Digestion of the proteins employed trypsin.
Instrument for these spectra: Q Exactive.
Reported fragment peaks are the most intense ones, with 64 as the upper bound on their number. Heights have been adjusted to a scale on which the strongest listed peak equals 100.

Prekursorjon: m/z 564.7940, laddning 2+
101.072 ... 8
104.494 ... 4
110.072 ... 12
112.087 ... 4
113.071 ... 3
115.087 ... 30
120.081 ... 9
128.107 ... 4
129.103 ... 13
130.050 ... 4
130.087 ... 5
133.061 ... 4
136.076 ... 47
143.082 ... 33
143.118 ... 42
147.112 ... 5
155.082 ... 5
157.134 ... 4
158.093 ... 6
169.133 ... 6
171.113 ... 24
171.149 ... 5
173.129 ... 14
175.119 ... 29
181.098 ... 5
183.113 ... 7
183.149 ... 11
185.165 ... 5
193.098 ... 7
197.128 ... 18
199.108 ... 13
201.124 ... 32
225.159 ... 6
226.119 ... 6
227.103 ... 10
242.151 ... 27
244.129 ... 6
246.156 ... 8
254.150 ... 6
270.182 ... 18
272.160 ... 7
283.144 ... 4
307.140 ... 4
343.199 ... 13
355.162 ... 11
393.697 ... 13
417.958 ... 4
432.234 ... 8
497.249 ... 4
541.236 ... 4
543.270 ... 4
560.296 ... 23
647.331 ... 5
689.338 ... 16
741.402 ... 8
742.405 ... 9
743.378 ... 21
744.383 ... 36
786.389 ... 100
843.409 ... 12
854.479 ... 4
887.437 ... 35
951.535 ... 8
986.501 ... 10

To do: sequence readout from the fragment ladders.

Precursor neutral mass is 1127.573 Da (m/z 564.7940, charge state 2+).

y ladder, starting at 19.018 for water plus a proton, read from the C-terminus:
y1 175.119: +156.101 = R
y2 246.156: +71.037 = A
y3 432.234: +186.078 = W
y4 560.296: +128.062 = Q
y5 689.338: +129.042 = E
y6 786.389: +97.051 = P
y7 887.437: +101.048 = T
y8 986.501: +99.064 = V
How far from the last y ion to MH+? 142.08 = a mass that would fit A + A

b series | from N-terminus | start H+ (1.007):
b2 143.082: +142.075 = a mass that would fit A + A
b3 242.151: +99.069 = V
b4 343.199: +101.048 = T

These steps get as far as [142.075]VTPEQWAR, leaving the gaps open.

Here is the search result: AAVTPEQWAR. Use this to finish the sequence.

142.075 = AA (calculated 142.074)
Calculated mass 1127.572 Da; observed 1127.573 Da.

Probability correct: 99%
Fragment annotation: immonium Q (101.072); immonium R-NH3 (112.087); a2 (115.087); b2 (143.082); AV-CO internal (143.118); y1-NH3 (158.093); AV internal (171.113); VT-CO internal (173.129); y1 (175.119); TP-H2O internal (181.098); VT-H2O internal (183.113); TP internal (199.108); VT internal (201.124); PE internal (227.103); b3 (242.151); y2 (246.156); AVT-H2O internal (254.150); AVT internal (272.160); b4 (343.199); PEQ internal (355.162); y6^2 (393.697); y3 (432.234); y4-NH3 (543.270); y4 (560.296); y5 (689.338); y6 (786.389); y7 (887.437); y8 (986.501)